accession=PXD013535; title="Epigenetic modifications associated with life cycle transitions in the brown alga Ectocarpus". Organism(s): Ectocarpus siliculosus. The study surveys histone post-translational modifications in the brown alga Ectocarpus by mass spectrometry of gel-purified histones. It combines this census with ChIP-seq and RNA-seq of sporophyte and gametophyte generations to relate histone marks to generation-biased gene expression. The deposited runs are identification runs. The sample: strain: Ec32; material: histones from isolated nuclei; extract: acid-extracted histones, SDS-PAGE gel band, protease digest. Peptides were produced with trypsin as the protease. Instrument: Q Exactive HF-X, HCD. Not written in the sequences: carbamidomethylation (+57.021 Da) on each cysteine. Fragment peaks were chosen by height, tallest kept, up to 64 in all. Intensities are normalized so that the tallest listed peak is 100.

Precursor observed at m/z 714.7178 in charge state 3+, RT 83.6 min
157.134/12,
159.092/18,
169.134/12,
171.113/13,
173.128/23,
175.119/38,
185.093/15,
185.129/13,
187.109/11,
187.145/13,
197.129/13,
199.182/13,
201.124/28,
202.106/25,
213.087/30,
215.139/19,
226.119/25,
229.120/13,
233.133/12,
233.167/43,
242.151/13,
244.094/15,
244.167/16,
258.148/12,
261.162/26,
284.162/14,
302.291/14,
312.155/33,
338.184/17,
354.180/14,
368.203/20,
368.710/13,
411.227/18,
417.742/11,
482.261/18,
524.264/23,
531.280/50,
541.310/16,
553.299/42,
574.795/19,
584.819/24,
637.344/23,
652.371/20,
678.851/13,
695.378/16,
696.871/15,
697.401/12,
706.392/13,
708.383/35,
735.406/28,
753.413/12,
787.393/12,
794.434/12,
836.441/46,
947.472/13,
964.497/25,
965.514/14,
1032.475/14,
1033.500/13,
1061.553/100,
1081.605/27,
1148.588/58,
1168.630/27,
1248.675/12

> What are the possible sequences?
AAPDVVAAVTVSPQQALWYR
Confidence: high, 99%

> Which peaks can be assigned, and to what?
175.12 [y1] | 338.18 [y2] | 524.26 [y3] | 637.34 [y4] | 708.38 [y5] | 836.44 [y6] | 964.50 [y7] | 1061.55 [y8] | 531.28 [y8²⁺] | 1148.59 [y9] | 574.80 [y9²⁺] | 553.30 [b6] | 695.38 [b8] | 794.43 [b9] | 947.47 [y7-NH3] | 157.13 [internal AL-CO] | 171.11 [internal VA] | 173.13 [internal VT-CO] | 185.09 [internal SP] | 185.13 [internal AL] | 187.11 [internal VS] | 201.12 [internal VT] | 213.09 [internal PD] | 226.12 [internal PQ] | 242.15 [internal VAA] | 284.16 [internal VSP] | 312.16 [internal PDV] | 354.18 [internal PQQ] | 411.23 [internal PDVV] | 482.26 [internal PDVVA] | 159.09 [imm. W]

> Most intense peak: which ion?
m/z 1061.553 is y8: the last 8 residues (PQQALWYR), charge 1+.